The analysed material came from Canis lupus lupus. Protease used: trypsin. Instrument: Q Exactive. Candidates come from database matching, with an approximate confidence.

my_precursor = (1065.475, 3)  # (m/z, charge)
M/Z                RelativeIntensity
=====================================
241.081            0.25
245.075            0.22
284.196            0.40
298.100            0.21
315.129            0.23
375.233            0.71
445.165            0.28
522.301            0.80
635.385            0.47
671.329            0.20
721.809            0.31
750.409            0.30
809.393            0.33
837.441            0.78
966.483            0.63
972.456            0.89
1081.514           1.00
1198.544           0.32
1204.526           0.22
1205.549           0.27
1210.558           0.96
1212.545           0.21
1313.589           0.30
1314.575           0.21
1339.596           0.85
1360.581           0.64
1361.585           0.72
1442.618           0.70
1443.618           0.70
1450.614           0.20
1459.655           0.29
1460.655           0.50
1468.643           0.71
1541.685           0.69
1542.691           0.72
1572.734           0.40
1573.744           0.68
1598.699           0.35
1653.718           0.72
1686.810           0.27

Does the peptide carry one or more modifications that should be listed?
Yes, modified as follows: carbamidomethylation on C6.

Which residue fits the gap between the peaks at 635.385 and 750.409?
With a residue mass of 115.027, aspartate (D) matches the gap of 115.024.

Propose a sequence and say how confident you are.
  ALVLDC[+57.0215]HYPEDEVGQEEEDESDIFSIR: 0.99

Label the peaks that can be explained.
245.075 [internal ED], 284.196 [b_3], 315.129 [internal GQE], 375.233 [y_3], 522.301 [y_4], 635.385 [y_5], 721.809 [b_12^2], 750.409 [y_6], 809.393 [b_7], 837.441 [y_7], 966.483 [y_8], 972.456 [b_8], 1081.514 [y_9], 1198.544 [b_10], 1210.558 [y_10], 1339.596 [y_11], 1442.618 [b_12], 1443.618 [b_12 13C], 1450.614 [y_12-H2O], 1468.643 [y_12], 1541.685 [b_13], 1542.691 [b_13 13C], 1598.699 [b_14], 1653.718 [y_14]

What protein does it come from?
Complement component 1 Q subcomponent-binding protein, mitochondrial (C1QBP, A0A8I3MHG7), residues 339 to 365; the same sequence is also encoded elsewhere (other genes: 1).